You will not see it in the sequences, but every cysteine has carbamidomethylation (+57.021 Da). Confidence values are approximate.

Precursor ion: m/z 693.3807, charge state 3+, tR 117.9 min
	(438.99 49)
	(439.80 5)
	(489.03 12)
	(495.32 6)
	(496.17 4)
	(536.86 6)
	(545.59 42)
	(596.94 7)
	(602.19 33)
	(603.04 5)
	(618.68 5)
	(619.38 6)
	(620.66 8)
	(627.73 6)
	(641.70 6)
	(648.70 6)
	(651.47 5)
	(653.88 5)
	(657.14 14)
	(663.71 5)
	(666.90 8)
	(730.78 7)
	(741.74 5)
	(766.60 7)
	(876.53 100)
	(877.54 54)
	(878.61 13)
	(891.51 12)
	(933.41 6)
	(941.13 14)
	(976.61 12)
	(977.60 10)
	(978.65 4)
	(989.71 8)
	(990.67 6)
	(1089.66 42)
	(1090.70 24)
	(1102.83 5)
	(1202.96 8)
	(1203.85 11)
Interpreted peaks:
651.47,y5
876.53,y7
438.99,y7++
989.71,y8
495.32,y8++
1102.83,y9
657.14,y11++
730.78,y12++
619.38,b5
766.60,b6
976.61,b8
489.03,b8++
1089.66,b9
545.59,b9++
1202.96,b10
602.19,b10++
641.70,b11-H2O++
877.54,y7 13C
990.67,y8 13C
1090.70,b9 13C
Best match: IENVYFPLLIPQDFIEK, fairly confident, 90%
Elemental formula: C101H152N20O27
Share of listed intensity explained: 76%
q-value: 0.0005
Protein: Proline--tRNA ligase (proS, Q600Q7)
Residues the ladder does not order: I1-Y5, P7-L8, P11-Q12, D13-K17

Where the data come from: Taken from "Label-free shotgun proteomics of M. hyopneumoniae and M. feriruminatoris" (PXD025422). The study's record names Mesomycoplasma hyopneumoniae 232 and Mycoplasma feriruminatoris. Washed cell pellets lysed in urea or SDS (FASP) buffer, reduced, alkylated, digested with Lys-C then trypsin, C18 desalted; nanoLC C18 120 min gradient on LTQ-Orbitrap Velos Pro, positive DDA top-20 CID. Protease used: trypsin. Mass spectrometer: LTQ Orbitrap Velos. Fragmentation method: CID. Low-resolution MS/MS; allow 0.5 m/z on fragment masses.